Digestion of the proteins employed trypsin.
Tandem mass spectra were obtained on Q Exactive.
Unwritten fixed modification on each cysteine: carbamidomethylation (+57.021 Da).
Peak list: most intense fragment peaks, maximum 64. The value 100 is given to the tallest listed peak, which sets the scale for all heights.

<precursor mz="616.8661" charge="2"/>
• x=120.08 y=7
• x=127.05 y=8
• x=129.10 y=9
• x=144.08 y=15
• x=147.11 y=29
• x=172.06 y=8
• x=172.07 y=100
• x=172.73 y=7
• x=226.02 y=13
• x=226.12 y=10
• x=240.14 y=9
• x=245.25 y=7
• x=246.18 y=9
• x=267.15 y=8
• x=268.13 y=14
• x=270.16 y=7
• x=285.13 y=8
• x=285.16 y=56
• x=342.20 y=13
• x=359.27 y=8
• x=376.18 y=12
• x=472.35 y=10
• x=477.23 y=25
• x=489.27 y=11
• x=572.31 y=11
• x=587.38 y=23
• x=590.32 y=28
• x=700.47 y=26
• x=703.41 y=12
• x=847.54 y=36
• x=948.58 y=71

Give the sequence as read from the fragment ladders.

The precursor appears at m/z 616.8661 with charge 2+; its neutral mass is 1231.718 Da.

Stepping through the y ions from the C-terminus, beginning from water plus a proton (19.018):
y1 147.11: +128.09 = K
y2 246.18: +99.07 = V
y3 359.27: +113.09 = L/I
y4 472.35: +113.08 = L/I
y5 587.38: +115.03 = D
y6 700.47: +113.09 = L/I
y7 847.54: +147.07 = F
y8 948.58: +101.04 = T
Final y -> MH+: 284.14 = maybe F + H, or Q + R; order not shown

Stepping through the b ions from the N-terminus, beginning from a proton (1.007):
b2 172.07: +171.06 = maybe G + N; order not shown
b3 285.16: +113.09 = L/I

That gives <171.06>LTFLDLLVK; these steps do not settle the rest. L = Leu or Ile.

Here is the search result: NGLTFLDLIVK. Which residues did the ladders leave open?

- NG: calculated 171.064, observed 171.06
Calculated mass 1231.718 Da; observed 1231.718 Da.

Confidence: 0.99
Peaks accounted for: 120.08: imm F | 129.10: y1-H2O | 144.08: a2 | 147.11: y1 | 172.07: b2 | 246.18: y2 | 267.15: b3-H2O | 268.13: b3-NH3 | 285.16: b3 | 342.20: LDL internal | 359.27: y3 | 472.35: y4 | 477.23: TFLD internal | 489.27: FLDL internal | 587.38: y5 | 700.47: y6 | 847.54: y7 | 948.58: y8